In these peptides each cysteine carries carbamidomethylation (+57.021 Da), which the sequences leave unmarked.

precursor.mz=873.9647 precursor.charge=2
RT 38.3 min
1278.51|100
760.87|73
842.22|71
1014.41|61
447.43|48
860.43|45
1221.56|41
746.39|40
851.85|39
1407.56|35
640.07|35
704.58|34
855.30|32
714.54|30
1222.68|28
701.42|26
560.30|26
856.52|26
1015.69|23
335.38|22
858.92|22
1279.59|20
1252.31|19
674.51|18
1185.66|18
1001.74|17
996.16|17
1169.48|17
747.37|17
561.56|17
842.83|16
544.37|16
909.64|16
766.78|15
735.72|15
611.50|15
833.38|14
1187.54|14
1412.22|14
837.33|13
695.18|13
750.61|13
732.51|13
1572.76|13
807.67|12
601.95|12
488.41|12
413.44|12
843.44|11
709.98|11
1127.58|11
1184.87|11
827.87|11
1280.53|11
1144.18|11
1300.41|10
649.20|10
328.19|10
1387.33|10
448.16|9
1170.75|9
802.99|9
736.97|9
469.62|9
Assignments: y4+ (447.43), y5+ +L (560.30), y6+ +W (746.39), y7+ +Y (909.64), y10+ +PQS (1221.56), y10++ (611.50), y11+ +G (1278.51), y11++ (640.07), y12+ +E (1407.56), y12++ (704.58), y13++ +L (760.87), b10+ (1187.54), b14+ (1572.76), b10-H2O+ (1169.48), y6+ M+1 (747.37), y10+ M+1 (1222.68), y11+ M+1 (1279.59)
First choice: LLLEGPQSYWLSNAR
Conf.: almost certain, 99%
Alternative assignments: none found
Modified residues: none; Calculated mass: 1745.9101 Da; Precursor mass error: +2.7 ppm; Explained intensity: 40%; From protein: Adenylosuccinate synthetase (Tb11.02.1120, Q386E7); Organism: Trypanosoma brucei; Precursor neutral mass: 1745.915 Da; Residues whose order the peaks leave open: P6-S8, S12-A14

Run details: Organism: Trypanosoma brucei. Sample details: material: cell lysate; treatment: affinity pull-down with TbUMSBP2 bait; extract: high-salt eluate, SDS-PAGE gel band, tryptic digest. The peptides result from digestion with trypsin. Measured on LTQ Orbitrap (CID). Fragment masses are of low resolution, good to about 0.5 m/z.